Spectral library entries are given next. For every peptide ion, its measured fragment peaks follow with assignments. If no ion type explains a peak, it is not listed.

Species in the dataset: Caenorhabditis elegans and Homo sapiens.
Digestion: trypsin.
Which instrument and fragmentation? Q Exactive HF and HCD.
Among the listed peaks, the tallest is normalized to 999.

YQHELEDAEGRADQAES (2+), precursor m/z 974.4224
136.076	489	immonium Y
217.082	96	y2-18
239.114	249	internal-HE-28
249.099	339	internal-HE-18
266.123	82	internal-QH
267.109	853	internal-HE
275.103	122	b2-17
292.129	212	b2
362.181	202	internal-HEL-18
380.193	140	internal-HEL
411.177	246	b3-18
429.188	809	b3
509.234	94	internal-HELE
530.234	187	a4
558.233	553	b4
643.321	87	a5
671.315	219	b5
800.362	176	b6
819.854	141	y15-18^2
821.856	142	b14^2
828.860	842	y15^2
833.375	337	y8
857.372	158	b15^2
883.876	94	y16-18^2
915.383	98	b7
921.895	181	b16^2
962.417	184	y9
965.406	114	precursor-18^2
986.419	72	b8
1033.456	573	y10
1148.483	425	y11
1259.516	94	y12-18
1277.525	657	y12
1390.609	999	y13
1514.641	95	b13
1519.645	640	y14
1656.707	371	y15
Confidence in the match: 99%